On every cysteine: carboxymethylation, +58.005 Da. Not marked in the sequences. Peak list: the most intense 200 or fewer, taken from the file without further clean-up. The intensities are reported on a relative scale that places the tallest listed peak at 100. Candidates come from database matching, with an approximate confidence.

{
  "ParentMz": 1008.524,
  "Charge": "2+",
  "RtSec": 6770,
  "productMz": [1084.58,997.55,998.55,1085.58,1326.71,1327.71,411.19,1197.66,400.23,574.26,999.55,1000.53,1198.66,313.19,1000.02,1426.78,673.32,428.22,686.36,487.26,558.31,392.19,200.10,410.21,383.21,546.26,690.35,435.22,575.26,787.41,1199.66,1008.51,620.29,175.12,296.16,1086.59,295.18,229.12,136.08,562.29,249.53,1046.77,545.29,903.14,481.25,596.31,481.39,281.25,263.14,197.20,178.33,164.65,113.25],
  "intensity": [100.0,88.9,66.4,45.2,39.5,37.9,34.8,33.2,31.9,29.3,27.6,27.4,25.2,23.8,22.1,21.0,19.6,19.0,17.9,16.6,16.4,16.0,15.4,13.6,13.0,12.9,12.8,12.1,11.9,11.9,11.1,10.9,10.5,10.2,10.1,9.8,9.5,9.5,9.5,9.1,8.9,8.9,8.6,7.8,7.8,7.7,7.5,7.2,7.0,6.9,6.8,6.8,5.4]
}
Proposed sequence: QALDYVELSPLTQASPQR
Probability: 99%
Modified residues: none; Molecular formula: C88H142N24O30; Intensity explained: 84%; Bond coverage: 13 of 17; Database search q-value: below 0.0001; Protein match: TRIO and F-actin-binding protein (TRIOBP, Q9H2D6); Residues the ladder does not order: Q1-A2, Y5-V6, P10-L11, P16-Q17
Marked peaks: [(1084.58, "y10"), (997.55, "y9"), (998.55, "y9 M+1"), (1085.58, "y10 M+1"), (1326.71, "y12"), (1327.71, "y12 M+1"), (411.19, "b4-NH3"), (1197.66, "y11"), (400.23, "y3"), (574.26, "b5-NH3"), (999.55, "y9 M+2"), (1000.53, "precursor-NH3++ M+1"), (1198.66, "y11 M+1"), (313.19, "b3"), (1000.02, "precursor-NH3++"), (673.32, "b6-NH3"), (428.22, "b4"), (686.36, "y6"), (487.26, "y4"), (558.31, "y5"), (392.19, "LDY internal"), (200.10, "b2"), (410.21, "b4-H2O"), (383.21, "y3-NH3"), (690.35, "b6"), (575.26, "b5-NH3 M+1"), (787.41, "y7"), (1199.66, "y11 M+2"), (175.12, "y1"), (296.16, "b3-NH3"), (1086.59, "y10 M+2"), (295.18, "b3-H2O"), (229.12, "LD internal"), (136.08, "immonium Y"), (263.14, "YV internal")]

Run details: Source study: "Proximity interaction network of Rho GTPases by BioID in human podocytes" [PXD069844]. The sample derives from Homo sapiens. Sample conditions: material: immortalized podocytes, streptavidin pulldown; treatment: BioID bait Cdc42; genotype: wild type. Peptides were produced with trypsin as the protease. MS/MS acquired on Orbitrap Fusion.